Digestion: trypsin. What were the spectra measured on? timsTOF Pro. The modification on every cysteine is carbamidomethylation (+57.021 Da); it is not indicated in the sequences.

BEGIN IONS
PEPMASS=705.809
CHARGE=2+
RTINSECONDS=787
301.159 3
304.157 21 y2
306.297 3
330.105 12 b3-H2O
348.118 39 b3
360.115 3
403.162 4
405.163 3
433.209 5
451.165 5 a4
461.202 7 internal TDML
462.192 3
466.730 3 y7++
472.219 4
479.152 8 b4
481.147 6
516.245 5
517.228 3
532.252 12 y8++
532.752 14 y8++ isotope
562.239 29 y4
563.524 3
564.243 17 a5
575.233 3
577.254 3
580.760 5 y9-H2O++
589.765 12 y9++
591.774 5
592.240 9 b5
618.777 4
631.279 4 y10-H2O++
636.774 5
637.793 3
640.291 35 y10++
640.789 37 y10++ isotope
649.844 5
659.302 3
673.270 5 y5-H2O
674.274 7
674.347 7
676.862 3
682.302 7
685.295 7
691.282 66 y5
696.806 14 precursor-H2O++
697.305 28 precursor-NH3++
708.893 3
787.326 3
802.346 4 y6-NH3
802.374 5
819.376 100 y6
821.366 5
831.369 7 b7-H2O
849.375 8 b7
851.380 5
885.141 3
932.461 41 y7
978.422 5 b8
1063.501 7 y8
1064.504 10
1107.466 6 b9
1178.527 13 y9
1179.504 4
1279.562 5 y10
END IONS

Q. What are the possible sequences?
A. MTDMLKEEEER (99%)

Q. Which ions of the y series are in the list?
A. y2, y4, y5, y6, y7, y8, y9 and y10.

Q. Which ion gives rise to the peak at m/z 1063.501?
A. That's y8 at m/z 1063.501, in other words the last 8 residues (MLKEEEER), charge 1+.

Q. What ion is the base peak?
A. The identity of the m/z 819.376 peak is y6: the last 6 residues (KEEEER), charge 1+.